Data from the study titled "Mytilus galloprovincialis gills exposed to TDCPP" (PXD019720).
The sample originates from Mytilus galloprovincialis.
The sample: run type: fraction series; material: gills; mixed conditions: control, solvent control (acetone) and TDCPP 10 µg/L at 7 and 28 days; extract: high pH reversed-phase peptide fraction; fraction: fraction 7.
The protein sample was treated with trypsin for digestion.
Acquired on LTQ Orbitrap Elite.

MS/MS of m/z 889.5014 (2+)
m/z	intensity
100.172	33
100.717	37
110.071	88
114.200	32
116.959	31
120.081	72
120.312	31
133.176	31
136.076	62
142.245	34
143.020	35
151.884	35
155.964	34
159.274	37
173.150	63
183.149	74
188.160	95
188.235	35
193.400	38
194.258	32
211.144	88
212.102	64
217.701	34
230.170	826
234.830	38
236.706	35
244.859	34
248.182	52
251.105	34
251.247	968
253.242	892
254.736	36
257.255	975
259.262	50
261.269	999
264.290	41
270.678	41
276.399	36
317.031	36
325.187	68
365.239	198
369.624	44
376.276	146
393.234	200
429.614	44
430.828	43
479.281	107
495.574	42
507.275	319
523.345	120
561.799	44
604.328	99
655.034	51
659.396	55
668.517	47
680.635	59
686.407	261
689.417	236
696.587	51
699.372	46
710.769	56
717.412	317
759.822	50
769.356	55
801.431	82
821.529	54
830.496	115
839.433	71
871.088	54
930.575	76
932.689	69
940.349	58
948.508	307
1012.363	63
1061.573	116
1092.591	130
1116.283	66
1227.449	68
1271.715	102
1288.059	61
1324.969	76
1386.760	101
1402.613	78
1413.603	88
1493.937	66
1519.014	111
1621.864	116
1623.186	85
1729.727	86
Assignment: (tmt)-YNPLIFDYFK(tmt) [confident]
Mods: a TMT 6/10/11-plex tag on the N-terminus and a TMT 6/10/11-plex tag on K10 | Matched intensity: 34% | Cleavages seen: 9 of 9 | Measured neutral mass: 1776.988 Da | Residues whose order the peaks leave open: none
Annotated peaks:
| m/z | ion |
|---|---|
| 376.276 | y1 |
| 523.345 | y2 |
| 686.407 | y3 |
| 801.431 | y4 |
| 948.508 | y5 |
| 1061.573 | y6 |
| 1271.715 | y8 |
| 393.234 | b1 |
| 507.275 | b2 |
| 604.328 | b3 |
| 717.412 | b4 |
| 830.496 | b5 |
| 1092.591 | b7 |
| 365.239 | a1 |
| 479.281 | a2 |
| 689.417 | a4 |
| 325.187 | internal-NPL |
| 120.081 | imm(F) |
| 136.076 | imm(Y) |
| 230.170 | cleaved tag |